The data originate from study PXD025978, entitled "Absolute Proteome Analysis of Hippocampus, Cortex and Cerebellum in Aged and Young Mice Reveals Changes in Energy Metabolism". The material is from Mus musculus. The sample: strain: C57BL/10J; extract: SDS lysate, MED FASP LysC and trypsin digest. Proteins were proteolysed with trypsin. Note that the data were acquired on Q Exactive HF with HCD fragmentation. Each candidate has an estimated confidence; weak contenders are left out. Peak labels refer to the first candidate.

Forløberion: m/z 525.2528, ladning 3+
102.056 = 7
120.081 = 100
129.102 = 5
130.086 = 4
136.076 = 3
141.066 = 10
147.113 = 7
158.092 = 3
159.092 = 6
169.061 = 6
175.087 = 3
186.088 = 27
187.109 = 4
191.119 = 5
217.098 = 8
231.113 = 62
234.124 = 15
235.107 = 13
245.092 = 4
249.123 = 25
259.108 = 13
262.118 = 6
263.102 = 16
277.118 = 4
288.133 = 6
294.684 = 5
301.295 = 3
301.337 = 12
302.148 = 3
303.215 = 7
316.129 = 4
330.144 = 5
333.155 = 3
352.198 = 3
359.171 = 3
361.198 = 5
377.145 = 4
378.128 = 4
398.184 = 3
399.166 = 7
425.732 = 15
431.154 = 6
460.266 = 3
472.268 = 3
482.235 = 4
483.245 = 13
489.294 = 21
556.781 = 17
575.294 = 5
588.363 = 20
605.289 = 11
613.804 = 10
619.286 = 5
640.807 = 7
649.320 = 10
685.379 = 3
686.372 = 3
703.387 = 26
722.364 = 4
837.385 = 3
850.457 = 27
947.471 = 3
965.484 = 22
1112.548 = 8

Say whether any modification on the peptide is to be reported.
None to report.

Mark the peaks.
{"F immonium": 120.081, "y6": 850.457, "int AN": 186.088, "y5": 703.387, "a2": 249.123, "y7": 965.484, "y3": 489.294, "y4": 588.363, "y8²⁺": 556.781, "int FD": 263.102, "int NF-CO": 234.124, "y6²⁺": 425.732, "int FD-CO": 235.107, "y7²⁺": 483.245, "b2-H2O": 259.108, "y9-NH3²⁺": 605.289, "y9²⁺": 613.804, "y10²⁺": 649.320, "y8": 1112.548, "y10-NH3²⁺": 640.807, "a1": 102.056, "y1": 147.113, "y2": 303.215, "int NF": 262.118, "W immonium": 159.092, "y1-H2O": 129.102, "b3-H2O": 330.144, "y4²⁺": 294.684, "int NFD": 377.145, "y11³⁺": 482.235, "int DFD": 378.128, "y1-NH3": 130.086, "b2": 277.118, "y7-H2O": 947.471, "y5²⁺": 352.198, "int AN-CO": 158.092, "y5-H2O": 685.379, "y3-NH3": 472.268, "int FAN": 333.155}

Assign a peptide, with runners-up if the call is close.
EFANFDFDVWRK
Confidence: 99%